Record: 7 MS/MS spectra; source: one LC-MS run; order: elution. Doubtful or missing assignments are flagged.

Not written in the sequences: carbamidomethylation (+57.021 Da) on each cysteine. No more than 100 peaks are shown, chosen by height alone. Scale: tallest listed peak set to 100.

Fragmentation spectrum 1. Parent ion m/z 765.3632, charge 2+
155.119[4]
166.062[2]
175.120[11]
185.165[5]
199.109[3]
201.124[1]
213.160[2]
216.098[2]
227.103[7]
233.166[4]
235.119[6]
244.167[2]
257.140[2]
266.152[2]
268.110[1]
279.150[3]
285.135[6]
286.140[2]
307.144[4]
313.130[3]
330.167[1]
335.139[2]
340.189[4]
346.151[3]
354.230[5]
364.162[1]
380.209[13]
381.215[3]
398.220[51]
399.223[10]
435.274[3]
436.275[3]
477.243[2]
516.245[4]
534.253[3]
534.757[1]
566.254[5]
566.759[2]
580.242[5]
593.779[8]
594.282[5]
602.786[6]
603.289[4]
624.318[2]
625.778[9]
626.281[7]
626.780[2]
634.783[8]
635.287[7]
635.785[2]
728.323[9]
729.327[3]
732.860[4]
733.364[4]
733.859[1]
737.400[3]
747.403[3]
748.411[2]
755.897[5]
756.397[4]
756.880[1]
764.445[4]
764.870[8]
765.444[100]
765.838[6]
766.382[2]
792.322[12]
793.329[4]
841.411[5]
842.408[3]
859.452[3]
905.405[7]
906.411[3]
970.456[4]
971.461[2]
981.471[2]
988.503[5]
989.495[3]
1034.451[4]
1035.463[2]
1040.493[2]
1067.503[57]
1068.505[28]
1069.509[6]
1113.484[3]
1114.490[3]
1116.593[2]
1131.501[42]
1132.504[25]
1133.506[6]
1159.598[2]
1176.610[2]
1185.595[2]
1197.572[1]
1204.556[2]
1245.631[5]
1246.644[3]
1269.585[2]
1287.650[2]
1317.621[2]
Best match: LFHPELPDEM[Oxidation]ER as its M+1 isotope (0.99)
Modified residues: oxidation on M10
Residues whose order the peaks leave open: L1-F2, P7-D8, E9-E11
Matched peaks: 1067.503 is y9-CH4SO, 398.220 is b3, 1131.501 is y9, 1068.505 is y9-CH4SO 13C, 1132.504 is y9 13C, 380.209 is b3-H2O, 792.322 is y6, 175.120 is y1, 399.223 is b3 13C, 625.778 is y10-H2O^2+, 728.323 is y6-CH4SO, 634.783 is y10^2+, 227.103 is PE internal, 905.405 is y7, 626.281 is y10-H2O^2+ 13C, 635.287 is y10^2+ 13C, 235.119 is HP internal, 602.786 is y10-CH4SO^2+, 285.135 is FH internal, 1069.509 is y9-CH4SO 13C2, 1133.506 is y9 13C2, 580.242 is y4, 841.411 is y7-CH4SO, 566.254 is y9^2+, 516.245 is y4-CH4SO, 970.456 is y8-CH4SO, 1034.451 is y8, 603.289 is y10-CH4SO^2+ 13C, 793.329 is y6 13C, 733.364 is p-CH4SO^2+ 13C, 732.860 is p-CH4SO^2+, 233.166 is a2, 340.189 is PEL internal, 906.411 is y7 13C, 199.109 is PE-CO internal, 729.327 is y6-CH4SO 13C, 381.215 is b3-H2O 13C, 1114.490 is y9-H2O 13C, 737.400 is b6, 534.253 is y9-CH4SO^2+, 842.408 is y7-CH4SO 13C, 346.151 is HPE-H2O internal, 1113.484 is y9-H2O, 635.785 is y10^2+ 13C2, 624.318 is b5, 971.461 is y8-CH4SO 13C, 1035.463 is y8 13C, 566.759 is y9^2+ 13C, 286.140 is FH internal 13C, 257.140 is FH-CO internal, 1204.556 is y10-CH4SO, 626.780 is y10-H2O^2+ 13C2, 364.162 is HPE internal, 733.859 is p-CH4SO^2+ 13C2, 534.757 is y9-CH4SO^2+ 13C

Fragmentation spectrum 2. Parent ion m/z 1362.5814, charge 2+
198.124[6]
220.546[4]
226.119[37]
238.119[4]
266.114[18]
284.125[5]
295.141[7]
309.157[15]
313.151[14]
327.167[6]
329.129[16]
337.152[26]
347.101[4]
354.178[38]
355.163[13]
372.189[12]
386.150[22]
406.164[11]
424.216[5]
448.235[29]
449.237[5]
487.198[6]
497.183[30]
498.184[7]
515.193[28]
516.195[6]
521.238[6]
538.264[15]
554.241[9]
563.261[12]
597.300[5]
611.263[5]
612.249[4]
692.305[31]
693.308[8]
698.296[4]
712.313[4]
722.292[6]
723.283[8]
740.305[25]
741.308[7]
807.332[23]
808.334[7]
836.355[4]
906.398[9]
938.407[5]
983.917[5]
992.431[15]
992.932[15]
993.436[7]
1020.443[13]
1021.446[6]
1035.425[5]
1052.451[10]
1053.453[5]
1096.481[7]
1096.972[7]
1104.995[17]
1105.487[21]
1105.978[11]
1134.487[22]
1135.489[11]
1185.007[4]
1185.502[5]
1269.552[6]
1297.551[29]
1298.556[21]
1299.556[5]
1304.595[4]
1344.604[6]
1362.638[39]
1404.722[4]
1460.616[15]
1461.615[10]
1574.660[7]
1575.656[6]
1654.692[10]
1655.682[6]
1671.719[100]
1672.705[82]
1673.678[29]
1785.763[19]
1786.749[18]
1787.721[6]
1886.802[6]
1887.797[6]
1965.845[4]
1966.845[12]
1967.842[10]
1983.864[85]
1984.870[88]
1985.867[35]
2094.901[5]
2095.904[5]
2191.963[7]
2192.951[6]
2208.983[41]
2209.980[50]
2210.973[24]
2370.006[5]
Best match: EGPACPQPTNPNYYNNVDEDCLR as its M+1 isotope (0.99)
Modified residues: only the fixed ones
Residues whose order the peaks leave open: E1-P3, C21-R23
Matched peaks: 1671.719 is y13, 1984.870 is y16 13C, 1983.864 is y16, 2209.980 is y18 13C, 2208.983 is y18, 226.119 is PQ internal, 1985.867 is y16 13C2, 692.305 is y5, 497.183 is b5-H2O, 1297.551 is y10, 448.235 is y3, 515.193 is b5, 337.152 is b4-H2O, 740.305 is b7, 2210.973 is y18 13C2, 807.332 is y6, 386.150 is CPQ internal, 1134.487 is y9, 1298.556 is y10 13C, 1785.763 is y14, 266.114 is b3-H2O, 1104.995 is y18^2+, 329.129 is PAC internal, 992.431 is y16^2+, 992.932 is y16^2+ 13C, 1460.616 is y11, 538.264 is PQPTN internal, 313.151 is PTN internal, 355.163 is b4, 1020.443 is y8, 563.261 is y4, 1966.845 is y16-NH3, 1135.489 is y9 13C, 1967.842 is y16-NH3 13C, 1461.615 is y11 13C, 1052.451 is b10, 1654.692 is y13-NH3, 554.241 is PACPQ internal, 906.398 is y7, 693.308 is y5 13C, 723.283 is b7-NH3, 295.141 is PTN-H2O internal, 741.308 is b7 13C, 993.436 is y16^2+ 13C2, 498.184 is b5-H2O 13C, 808.334 is y6 13C, 1096.481 is y18-NH3^2+, 1574.660 is y12, 1655.682 is y13-NH3 13C, 198.124 is PQ-CO internal, 722.292 is b7-H2O, 1886.802 is y15, 1887.797 is y15 13C, 327.167 is a4, 516.195 is b5 13C, 487.198 is a5, 1575.656 is y12 13C, 1021.446 is y8 13C, 284.125 is b3, 1053.453 is b10 13C, 1185.502 is y19^2+ 13C, 2094.901 is y17-NH3, 1035.425 is b10-NH3, 449.237 is y3 13C, 2095.904 is y17-NH3 13C, 1299.556 is y10 13C2, 983.917 is y16-NH3^2+, 938.407 is b9, 612.249 is b6, 712.313 is a7, 1965.845 is y16-H2O, 1185.007 is y19^2+, 836.355 is y13^2+

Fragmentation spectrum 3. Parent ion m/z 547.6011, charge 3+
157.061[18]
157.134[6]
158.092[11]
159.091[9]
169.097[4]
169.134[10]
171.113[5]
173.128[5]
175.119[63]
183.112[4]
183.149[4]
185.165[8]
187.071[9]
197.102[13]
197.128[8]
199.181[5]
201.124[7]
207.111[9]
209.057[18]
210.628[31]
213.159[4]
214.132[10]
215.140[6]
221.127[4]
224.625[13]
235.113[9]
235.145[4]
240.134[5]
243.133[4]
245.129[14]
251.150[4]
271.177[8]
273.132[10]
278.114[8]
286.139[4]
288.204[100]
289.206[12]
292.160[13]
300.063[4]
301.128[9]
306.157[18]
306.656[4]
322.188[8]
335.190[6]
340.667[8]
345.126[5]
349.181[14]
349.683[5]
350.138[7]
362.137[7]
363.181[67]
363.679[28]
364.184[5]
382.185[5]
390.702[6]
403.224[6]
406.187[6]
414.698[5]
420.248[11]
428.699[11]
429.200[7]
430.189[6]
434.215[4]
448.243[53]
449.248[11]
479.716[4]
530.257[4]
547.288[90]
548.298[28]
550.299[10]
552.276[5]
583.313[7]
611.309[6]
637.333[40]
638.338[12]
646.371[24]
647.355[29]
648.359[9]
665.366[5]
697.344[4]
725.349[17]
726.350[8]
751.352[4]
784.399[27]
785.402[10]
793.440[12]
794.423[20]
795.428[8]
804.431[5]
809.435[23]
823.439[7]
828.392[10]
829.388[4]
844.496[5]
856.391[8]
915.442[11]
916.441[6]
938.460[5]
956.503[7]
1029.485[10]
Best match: GRPHYNMFSFDIR as its M+1 isotope (0.99)
Modified residues: none
Residues whose order the peaks leave open: G1-R2, P3-H4, F10-D11
Matched peaks: 288.204 is y2, 363.181 is b6^2+, 175.119 is y1, 448.243 is b4, 637.333 is y5, 363.679 is b6^2+ 13C, 784.399 is y6, 306.157 is b5^2+, 725.349 is b6, 224.625 is b4^2+, 197.102 is b2-NH3, 289.206 is y2 13C, 638.338 is y5 13C, 158.092 is y1-NH3, 915.442 is y7, 428.699 is b7^2+, 420.248 is a4, 449.248 is b4 13C, 1029.485 is y8, 828.392 is a7, 214.132 is b2, 785.402 is y6 13C, 550.299 is y4, 301.128 is HY internal, 278.114 is YN internal, 726.350 is b6 13C, 856.391 is b7, 271.177 is y2-NH3, 350.138 is SFD internal, 429.200 is b7^2+ 13C, 583.313 is a5, 611.309 is b5, 916.441 is y7 13C, 364.184 is b6^2+ 13C2, 306.656 is b5^2+ 13C

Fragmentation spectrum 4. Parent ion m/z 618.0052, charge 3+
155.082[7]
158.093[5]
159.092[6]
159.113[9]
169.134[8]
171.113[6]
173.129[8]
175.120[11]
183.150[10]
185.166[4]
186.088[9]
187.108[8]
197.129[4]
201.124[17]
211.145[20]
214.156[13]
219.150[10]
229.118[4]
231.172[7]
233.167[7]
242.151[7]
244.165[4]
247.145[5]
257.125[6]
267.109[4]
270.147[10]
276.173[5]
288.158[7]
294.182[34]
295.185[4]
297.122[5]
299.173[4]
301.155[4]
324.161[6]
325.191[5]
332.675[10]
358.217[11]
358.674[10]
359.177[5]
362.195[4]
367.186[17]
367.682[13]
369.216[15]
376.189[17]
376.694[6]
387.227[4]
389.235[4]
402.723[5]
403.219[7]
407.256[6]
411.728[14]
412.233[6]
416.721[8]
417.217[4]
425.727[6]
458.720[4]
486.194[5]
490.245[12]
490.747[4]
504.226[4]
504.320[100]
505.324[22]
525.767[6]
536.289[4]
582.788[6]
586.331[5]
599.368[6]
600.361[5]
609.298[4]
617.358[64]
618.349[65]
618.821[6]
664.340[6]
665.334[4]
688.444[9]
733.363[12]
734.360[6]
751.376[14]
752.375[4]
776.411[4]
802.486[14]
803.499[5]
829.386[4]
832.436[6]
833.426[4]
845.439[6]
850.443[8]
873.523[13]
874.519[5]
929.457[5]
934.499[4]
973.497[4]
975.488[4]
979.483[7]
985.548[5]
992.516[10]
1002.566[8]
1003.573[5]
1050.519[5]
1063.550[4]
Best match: [Acetyl]-KVHEQSVEANAIPLFK (0.90)
Modified residues: acetylation on the N-terminus
Mass error: +2.5 ppm
Residues whose order the peaks leave open: V2-E4, A11-I12, P13-L14, F15-K16
Matched peaks: 504.320 is y4, 294.182 is y2, 505.324 is y4 13C, 211.145 is IP internal, 376.189 is b6^2+, 367.186 is b6-H2O^2+, 201.124 is VE-CO internal, 802.486 is y7, 751.376 is b6, 873.523 is y8, 367.682 is b6-NH3^2+, 733.363 is b6-H2O, 490.245 is b8^2+, 183.150 is IP-CO internal, 332.675 is b5^2+, 186.088 is AN internal, 688.444 is y6, 159.113 is SV-CO internal, 1002.566 is y9, 416.721 is b7-H2O^2+, 850.443 is b7, 187.108 is SV internal, 979.483 is b8, 257.125 is ANA internal, 832.436 is b7-H2O, 425.727 is b7^2+, 376.694 is b6^2+ 13C, 525.767 is b9^2+, 324.161 is b5-NH3^2+, 171.113 is b1, 582.788 is b10^2+, 664.340 is b5, 586.331 is y11-NH3^2+, 985.548 is y9-NH3, 1050.519 is b9, 1003.573 is y9 13C, 874.519 is y8 13C, 276.173 is y2-H2O, 158.093 is AN-CO internal, 490.747 is b8^2+ 13C, 295.185 is y2 13C, 609.298 is b11-H2O^2+, 267.109 is HE internal, 833.426 is b7-NH3, 536.289 is b4, 752.375 is b6 13C, 417.217 is b7-NH3^2+, 299.173 is NAI internal, 389.235 is b3-H2O, 229.118 is VE internal

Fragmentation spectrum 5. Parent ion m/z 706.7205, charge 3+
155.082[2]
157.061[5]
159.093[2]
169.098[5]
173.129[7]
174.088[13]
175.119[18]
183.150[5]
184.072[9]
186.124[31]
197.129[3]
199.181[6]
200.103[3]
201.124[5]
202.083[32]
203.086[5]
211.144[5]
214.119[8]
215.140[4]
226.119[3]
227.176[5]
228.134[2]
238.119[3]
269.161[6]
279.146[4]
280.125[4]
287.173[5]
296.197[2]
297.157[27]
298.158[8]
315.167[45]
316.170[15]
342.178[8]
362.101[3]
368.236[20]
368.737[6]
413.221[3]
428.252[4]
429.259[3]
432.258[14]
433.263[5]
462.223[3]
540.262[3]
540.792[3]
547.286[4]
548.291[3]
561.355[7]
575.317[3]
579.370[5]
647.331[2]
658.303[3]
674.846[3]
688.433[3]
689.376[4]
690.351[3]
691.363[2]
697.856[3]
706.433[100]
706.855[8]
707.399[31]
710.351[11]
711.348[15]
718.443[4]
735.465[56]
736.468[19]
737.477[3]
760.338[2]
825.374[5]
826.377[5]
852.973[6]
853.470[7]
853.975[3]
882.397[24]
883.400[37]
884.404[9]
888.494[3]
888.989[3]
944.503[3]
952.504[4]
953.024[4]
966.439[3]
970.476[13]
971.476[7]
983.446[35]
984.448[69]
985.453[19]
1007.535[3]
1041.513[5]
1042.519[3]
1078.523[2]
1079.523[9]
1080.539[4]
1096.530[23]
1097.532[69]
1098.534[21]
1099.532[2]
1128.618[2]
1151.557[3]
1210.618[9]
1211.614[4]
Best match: NVQAPLLSVDTEDPPPLRR as its M+1 isotope (0.65)
Matched peaks: 735.465 is y6, 186.124 is a2, 368.236 is y6^2+, 736.468 is y6 13C, 175.119 is y1, 342.178 is b3, 214.119 is b2, 853.470 is y15^2+ 13C, 852.973 is y15^2+, 368.737 is y6^2+ 13C, 952.504 is y17^2+, 718.443 is y6-NH3, 888.494 is y16^2+, 737.477 is y6 13C2, 888.989 is y16^2+ 13C, 853.975 is y15^2+ 13C2, 413.221 is b4, 540.792 is y9^2+, 691.363 is y12^2+

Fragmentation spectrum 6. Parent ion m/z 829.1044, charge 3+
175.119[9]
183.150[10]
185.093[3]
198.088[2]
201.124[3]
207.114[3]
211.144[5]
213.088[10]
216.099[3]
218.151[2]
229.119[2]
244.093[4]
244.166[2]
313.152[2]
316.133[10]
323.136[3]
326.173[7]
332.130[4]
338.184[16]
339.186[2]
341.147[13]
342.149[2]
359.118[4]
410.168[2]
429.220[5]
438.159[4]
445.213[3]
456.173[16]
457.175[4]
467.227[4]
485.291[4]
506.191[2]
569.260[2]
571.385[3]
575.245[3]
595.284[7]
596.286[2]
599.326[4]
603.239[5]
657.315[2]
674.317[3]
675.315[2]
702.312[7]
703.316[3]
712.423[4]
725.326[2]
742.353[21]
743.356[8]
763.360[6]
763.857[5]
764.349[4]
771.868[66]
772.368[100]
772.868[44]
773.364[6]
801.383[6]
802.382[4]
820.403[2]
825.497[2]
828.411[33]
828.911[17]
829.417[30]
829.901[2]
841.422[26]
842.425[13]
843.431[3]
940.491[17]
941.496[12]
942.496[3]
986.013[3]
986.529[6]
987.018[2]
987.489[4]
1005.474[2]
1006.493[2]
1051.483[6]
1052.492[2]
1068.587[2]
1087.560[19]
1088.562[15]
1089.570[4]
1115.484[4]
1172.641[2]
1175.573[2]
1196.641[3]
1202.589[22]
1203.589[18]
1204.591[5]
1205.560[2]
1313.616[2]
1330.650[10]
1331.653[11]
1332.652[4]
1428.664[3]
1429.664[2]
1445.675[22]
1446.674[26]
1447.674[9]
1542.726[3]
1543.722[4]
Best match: NSGDKFQIDVAIQNELINPNVR as its M+1 isotope (0.90)
Modified residues: none
Residues whose order the peaks leave open: N1-D9, V10-A11, N14-E15, P19-V21
Matched peaks: 175.119 is y1, 599.326 is y5, 485.291 is y4, 712.423 is y6, 1196.641 is y10, 1005.474 is b9, 1068.587 is y9, 1175.573 is b11, 825.497 is y7

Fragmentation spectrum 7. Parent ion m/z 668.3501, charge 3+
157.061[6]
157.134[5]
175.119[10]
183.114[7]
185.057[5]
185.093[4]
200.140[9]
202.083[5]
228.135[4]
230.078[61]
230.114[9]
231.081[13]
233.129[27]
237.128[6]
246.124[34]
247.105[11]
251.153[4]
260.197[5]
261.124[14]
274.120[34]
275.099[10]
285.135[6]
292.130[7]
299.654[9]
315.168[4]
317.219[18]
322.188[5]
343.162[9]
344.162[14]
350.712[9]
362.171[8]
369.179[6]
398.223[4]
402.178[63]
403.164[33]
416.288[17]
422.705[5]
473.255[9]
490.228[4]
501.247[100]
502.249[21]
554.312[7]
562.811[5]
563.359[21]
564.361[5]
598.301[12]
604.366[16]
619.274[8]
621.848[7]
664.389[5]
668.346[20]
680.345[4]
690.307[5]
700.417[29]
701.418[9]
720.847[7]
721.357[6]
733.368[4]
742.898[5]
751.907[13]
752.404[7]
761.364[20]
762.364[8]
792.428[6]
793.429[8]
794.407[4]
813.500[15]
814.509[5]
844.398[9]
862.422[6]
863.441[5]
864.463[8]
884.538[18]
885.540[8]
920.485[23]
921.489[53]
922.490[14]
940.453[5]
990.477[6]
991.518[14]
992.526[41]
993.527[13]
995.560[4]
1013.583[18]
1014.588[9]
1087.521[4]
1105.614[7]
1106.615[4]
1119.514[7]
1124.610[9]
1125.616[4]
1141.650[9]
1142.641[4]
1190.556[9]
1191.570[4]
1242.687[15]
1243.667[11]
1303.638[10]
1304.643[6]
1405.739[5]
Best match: none found

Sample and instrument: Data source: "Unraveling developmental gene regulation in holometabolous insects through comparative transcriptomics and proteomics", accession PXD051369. The biological material was derived from Bombyx mori. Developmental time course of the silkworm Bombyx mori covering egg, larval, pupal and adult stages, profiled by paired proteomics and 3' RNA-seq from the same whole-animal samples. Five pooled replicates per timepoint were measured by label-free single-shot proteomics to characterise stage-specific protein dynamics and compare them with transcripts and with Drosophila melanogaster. Recorded for this sample: material: whole animal; time: pupa, day 3 post-pupation; stage: pupa. Digestion enzyme: trypsin. MS/MS on Orbitrap Exploris 480, fragmentation by HCD.